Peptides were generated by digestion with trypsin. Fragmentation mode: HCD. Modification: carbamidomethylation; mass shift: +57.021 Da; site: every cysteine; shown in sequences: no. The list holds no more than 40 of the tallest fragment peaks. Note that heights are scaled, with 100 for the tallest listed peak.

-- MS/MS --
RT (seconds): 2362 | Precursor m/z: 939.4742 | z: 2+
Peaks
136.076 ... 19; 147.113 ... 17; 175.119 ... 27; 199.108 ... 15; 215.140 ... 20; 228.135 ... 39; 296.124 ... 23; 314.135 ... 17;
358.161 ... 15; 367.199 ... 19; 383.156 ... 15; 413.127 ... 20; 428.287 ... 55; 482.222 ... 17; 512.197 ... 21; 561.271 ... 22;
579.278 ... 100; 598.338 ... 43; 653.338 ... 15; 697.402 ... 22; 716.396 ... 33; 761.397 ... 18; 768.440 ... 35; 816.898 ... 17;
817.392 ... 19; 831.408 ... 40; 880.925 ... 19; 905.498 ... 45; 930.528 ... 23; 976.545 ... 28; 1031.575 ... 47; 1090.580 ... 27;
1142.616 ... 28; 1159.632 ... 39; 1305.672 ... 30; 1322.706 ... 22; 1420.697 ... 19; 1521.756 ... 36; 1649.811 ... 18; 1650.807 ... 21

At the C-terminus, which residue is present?
That is lysine (K).

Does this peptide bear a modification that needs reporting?
No.

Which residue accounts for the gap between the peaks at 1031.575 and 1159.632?
The gap is 128.057, which matches glutamine (Q), residue mass 128.059.

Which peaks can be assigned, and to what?
147.113 [y1], 428.287 [y4], 716.396 [y7], 930.528 [y9], 1031.575 [y10], 1159.632 [y11], 1322.706 [y12], 358.161 [b3], 1142.616 [y11-NH3], 1305.672 [y12-NH3], 653.338 [y12-NH3++], 215.140 [a2], 296.124 [internal-DPT-H2O], 314.135 [internal-DPT], 136.076 [imm Y]

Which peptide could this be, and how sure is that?
1) LEDPTYQTTINSSPALK - 0.90
Another precursor seems to contribute: VQQTDSQNAHAVFYLR [z=2] - 175.119 [y1], 228.135 [b2], 598.338 [y4], 697.402 [y5], 768.440 [y6], 905.498 [y7], 976.545 [y8], 1090.580 [y9], 1420.697 [y12], 1521.756 [y13], 1649.811 [y14]